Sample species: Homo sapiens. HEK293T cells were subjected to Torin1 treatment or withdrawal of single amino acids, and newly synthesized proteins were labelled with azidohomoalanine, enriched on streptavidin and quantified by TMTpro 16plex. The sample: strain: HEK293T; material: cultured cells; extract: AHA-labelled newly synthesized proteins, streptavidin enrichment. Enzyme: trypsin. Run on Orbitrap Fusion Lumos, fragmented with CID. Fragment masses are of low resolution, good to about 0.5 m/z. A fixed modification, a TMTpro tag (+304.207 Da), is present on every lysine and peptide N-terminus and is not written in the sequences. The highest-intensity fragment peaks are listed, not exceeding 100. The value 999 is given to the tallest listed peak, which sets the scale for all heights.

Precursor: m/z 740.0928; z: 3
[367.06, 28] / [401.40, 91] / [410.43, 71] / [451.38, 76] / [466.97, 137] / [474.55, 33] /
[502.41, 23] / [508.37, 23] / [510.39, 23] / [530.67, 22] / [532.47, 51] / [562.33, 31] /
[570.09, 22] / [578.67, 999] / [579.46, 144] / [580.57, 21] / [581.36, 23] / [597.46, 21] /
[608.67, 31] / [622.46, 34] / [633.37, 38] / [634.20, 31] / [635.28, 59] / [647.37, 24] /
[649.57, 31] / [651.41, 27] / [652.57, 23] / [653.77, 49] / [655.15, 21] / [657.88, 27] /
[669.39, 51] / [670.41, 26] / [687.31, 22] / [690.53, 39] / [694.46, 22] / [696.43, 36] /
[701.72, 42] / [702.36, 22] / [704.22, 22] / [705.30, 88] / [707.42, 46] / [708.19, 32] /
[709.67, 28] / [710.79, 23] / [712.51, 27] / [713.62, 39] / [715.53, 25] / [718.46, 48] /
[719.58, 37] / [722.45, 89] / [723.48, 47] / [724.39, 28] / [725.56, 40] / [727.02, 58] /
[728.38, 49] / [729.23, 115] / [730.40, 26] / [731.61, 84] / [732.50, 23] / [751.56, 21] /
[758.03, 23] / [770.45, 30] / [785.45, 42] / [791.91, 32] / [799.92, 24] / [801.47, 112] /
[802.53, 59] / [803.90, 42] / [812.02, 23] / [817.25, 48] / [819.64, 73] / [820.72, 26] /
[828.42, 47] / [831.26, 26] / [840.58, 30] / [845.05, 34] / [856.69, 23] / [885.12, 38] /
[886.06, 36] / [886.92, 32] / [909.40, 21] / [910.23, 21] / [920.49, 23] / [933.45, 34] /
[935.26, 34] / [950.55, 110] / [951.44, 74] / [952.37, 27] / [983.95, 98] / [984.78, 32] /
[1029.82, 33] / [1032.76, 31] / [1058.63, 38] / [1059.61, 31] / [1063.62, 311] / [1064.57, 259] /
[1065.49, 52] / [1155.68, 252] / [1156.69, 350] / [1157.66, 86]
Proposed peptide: QEAVSMIPPLLLNVRPH, 99%
PTMs: only the fixed ones
Intensity explained: 39%
Protein: RNA cytosine C(5)-methyltransferase NSUN2 (NSUN2, Q08J23)
Organism: Homo sapiens
Peak labels:
* 508.37 = y4+
* 622.46 = y5+ +N
* 1058.63 = y9+
* 1155.68 = y10+ +P
* 578.67 = y10++
* 562.33 = b2+ +QE
* 633.37 = b3+ +A
* 950.55 = b6+ +VSM
* 1063.62 = b7+ +I
* 983.95 = b15++
* 801.47 = b5-H2O+
* 951.44 = b6+ isotope
* 1059.61 = y9+ isotope
* 1064.57 = b7+ isotope